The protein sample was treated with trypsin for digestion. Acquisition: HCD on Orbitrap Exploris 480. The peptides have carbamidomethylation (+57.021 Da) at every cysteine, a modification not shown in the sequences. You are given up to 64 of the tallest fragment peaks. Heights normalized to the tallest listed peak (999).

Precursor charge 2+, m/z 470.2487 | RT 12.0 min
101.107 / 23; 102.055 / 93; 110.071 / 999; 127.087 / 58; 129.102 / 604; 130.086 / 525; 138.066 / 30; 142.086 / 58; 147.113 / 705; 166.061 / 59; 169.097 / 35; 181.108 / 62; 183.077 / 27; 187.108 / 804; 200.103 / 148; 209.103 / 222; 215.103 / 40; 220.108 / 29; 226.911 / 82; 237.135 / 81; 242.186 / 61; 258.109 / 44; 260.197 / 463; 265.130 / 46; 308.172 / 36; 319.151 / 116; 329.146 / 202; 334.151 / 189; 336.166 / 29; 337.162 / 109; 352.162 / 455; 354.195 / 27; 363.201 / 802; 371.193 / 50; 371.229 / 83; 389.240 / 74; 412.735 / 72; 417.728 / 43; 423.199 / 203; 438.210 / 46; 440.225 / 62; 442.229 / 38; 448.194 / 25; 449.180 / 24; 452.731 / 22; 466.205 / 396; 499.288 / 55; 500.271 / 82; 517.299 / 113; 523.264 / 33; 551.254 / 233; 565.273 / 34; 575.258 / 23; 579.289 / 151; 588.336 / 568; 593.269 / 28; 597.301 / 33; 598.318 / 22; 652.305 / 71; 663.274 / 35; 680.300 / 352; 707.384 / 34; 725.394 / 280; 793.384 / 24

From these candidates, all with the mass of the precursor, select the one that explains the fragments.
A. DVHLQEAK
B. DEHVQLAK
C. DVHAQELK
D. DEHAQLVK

DVHAQELK, candidate C. b and y ions matched: 8 for A, 3 for B, 14 for C and 3 for D.

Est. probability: 99%
Fragment assignments: Imm-K = 101.107, Imm-E = 102.055, Imm-H = 110.071, y1-H2O = 129.102, y1-NH3 = 130.086, y1 = 147.113, int. HA-CO = 181.108, a2 = 187.108, int. AQ = 200.103, int. HA = 209.103, b2 = 215.103, int. VH = 237.135, y2-H2O = 242.186, int. QE = 258.109, y2 = 260.197, int. VHA = 308.172, int. AQE = 329.146, b3-H2O = 334.151, int. HAQ = 337.162, b3 = 352.162, y6-H2O²⁺ = 354.195, y6²⁺ = 363.201, int. QEL = 371.193, y3-H2O = 371.229, y3 = 389.240, y7²⁺ = 412.735, b4 = 423.199, int. AQEL = 442.229, int. HAQE = 466.205, y4-H2O = 499.288, y4-NH3 = 500.271, y4 = 517.299, a5 = 523.264, b5 = 551.254, y5 = 588.336, a6 = 652.305, b6-NH3 = 663.274, b6 = 680.300, y6-H2O = 707.384, y6 = 725.394, b7 = 793.384